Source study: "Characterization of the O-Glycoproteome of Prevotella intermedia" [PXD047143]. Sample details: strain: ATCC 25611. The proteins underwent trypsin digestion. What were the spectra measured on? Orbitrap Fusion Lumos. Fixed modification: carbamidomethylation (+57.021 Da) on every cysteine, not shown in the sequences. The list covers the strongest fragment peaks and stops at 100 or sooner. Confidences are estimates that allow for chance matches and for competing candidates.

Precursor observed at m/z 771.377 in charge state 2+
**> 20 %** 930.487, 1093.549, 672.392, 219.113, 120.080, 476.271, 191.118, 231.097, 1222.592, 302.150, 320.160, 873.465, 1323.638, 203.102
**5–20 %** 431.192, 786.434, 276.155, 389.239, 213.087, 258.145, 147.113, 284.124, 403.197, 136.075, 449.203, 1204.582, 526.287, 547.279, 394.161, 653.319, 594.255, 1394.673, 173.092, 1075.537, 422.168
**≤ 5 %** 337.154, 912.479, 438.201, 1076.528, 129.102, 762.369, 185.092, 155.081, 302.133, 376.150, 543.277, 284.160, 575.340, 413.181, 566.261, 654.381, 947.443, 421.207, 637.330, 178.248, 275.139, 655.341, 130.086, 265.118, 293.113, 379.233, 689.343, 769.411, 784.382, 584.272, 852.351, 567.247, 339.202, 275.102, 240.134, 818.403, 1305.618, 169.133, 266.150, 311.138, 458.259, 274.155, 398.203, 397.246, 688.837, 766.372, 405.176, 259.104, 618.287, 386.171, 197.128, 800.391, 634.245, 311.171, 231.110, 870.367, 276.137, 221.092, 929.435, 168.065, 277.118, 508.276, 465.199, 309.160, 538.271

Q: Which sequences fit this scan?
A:
1. FATEYGSNPVSLEK	high

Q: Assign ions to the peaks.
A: 120.080 imm F | 129.102 y1-H2O+ | 130.086 y1-NH3+ | 136.075 imm Y | 147.113 y1+ | 155.081 internal-AT-H2O | 169.133 internal-PV-CO | 173.092 internal-AT | 191.118 a2+ | 197.128 internal-PV | 203.102 internal-TE-CO | 213.087 internal-TE-H2O | 219.113 b2+ | 221.092 internal-YG | 231.097 internal-TE | 258.145 y2-H2O+ | 259.104 internal-GSN | 265.118 internal-EY-CO | 266.150 internal-PVS-H2O | 275.102 internal-EY-H2O | 276.155 y2+ | 284.124 internal-ATE-H2O | 284.160 internal-PVS | 293.113 internal-EY | 302.133 internal-ATE | 302.150 b3-H2O+ | 311.171 internal-NPV | 320.160 b3+ | 376.150 internal-TEY-H2O | 389.239 y3+ | 394.161 internal-TEY | 397.246 internal-PVSL | 398.203 internal-SNPV | 421.207 a4+ | 422.168 internal-YGSN | 431.192 b4-H2O+ | 449.203 b4+ | 458.259 y4-H2O+ | 465.199 internal-ATEY | 476.271 y4+ | 526.287 internal-PVSLE | 538.271 y10-H2O++ | 547.279 y10++ | 575.340 y5+ | 594.255 b5-H2O+ | 653.319 y12-H2O++ | 654.381 y6-H2O+ | 672.392 y6+ | 688.837 y13-H2O++ | 689.343 y13-H2O++ iso1 | 762.369 precursor-H2O++ | 769.411 y7-NH3+ | 786.434 y7+ | 852.351 b8-H2O+ | 870.367 b8+ | 873.465 y8+ | 912.479 y9-H2O+ | 930.487 y9+ | 1075.537 y10-H2O+ | 1076.528 y10-NH3+ | 1093.549 y10+ | 1204.582 y11-H2O+ | 1222.592 y11+ | 1323.638 y12+ | 1394.673 y13+

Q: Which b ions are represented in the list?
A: b2, b3, b4 and b8.

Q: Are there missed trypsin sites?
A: Zero.

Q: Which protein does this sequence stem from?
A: Porin (CTI16_01065, A0AAJ3V9F5), residues 191 to 204; it is shared, with other genes numbering 12.

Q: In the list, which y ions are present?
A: y1, y2, y3, y4, y5, y6, y7, y8, y9, y10, y11, y12 and y13.